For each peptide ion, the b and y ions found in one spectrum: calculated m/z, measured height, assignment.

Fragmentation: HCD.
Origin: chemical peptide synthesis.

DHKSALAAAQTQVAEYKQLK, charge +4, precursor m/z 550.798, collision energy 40
147.113  53 y1
253.093  100 b2
260.197  23 y2
326.674  9 b6^2
340.211  5 y5^2
362.193  17 b7^2
381.188  11 b3
388.255  36 y3
397.711  29 b8^2
404.732  4 y6^2
433.230  19 b9^2
440.250  22 y7^2
468.220  9 b4
489.785  12 y8^2
497.259  12 b10^2
516.350  38 y4
539.257  23 b5
604.338  12 y10^2
652.341  24 b6
679.414  44 y5
723.378  27 b7
794.416  20 b8
808.456  35 y6
865.453  14 b9
879.493  91 y7
978.562  45 y8
1207.668  12 y10

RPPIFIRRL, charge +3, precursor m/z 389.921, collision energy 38
132.102  6 y1
176.111  2 b3^2
222.656  3 y3^2
254.161  100 b2
279.198  2 y4^2
288.203  11 y2
306.187  1 b5^2
351.214  8 b3
352.732  6 y5^2
409.274  6 y6^2
440.779  9 b7^2
444.304  3 y3
457.800  52 y7^2
464.298  29 b4
506.327  36 y8^2
557.388  1 y4
611.366  9 b5
704.457  6 y5
724.450  8 b6
817.541  3 y6
880.552  3 b7
914.593  12 y7
1011.646  2 y8

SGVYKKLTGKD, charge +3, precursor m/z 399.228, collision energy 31
134.045  18 y1
145.061  32 b2
244.129  17 b3
262.140  18 y2
267.150  2 y5^2
319.161  26 y3
331.198  6 y6^2
332.195  2 b6^2
388.737  5 b7^2
395.245  26 y7^2
407.193  4 b4
420.209  48 y4
467.771  12 b9^2
476.777  100 y8^2
526.311  32 y9^2
531.819  7 b10^2
533.293  28 y5
554.822  61 y10^2
661.388  47 y6
663.382  9 b6
789.483  22 y7
952.546  9 y8

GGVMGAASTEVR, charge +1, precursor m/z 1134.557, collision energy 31
175.119  58 y1
214.119  4 b3
274.187  100 y2
403.230  5 y3
473.218  8 b6
504.278  8 y4
544.255  15 b7
591.310  5 y5
631.287  10 b8
733.384  6 y7
861.377  6 b10
921.446  6 y9
960.445  8 b11

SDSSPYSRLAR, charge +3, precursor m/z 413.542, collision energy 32
175.119  23 y1
203.066  22 b2
246.156  2 y2
290.098  2 b3
301.690  2 y5^2
359.240  5 y3
383.222  7 y6^2
431.748  59 y7^2
475.264  29 y8^2
518.780  100 y9^2
576.294  20 y10^2
602.373  1 y5

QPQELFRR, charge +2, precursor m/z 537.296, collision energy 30
175.119  100 y1
226.119  6 b2
296.190  16 y4^2
331.220  5 y2
354.177  3 b3
424.741  25 y6^2
450.240  24 b7^2
473.267  71 y7^2
478.288  6 y3
483.220  5 b4
591.373  14 y4
720.415  7 y5
848.474  16 y6
899.473  25 b7
945.526  3 y7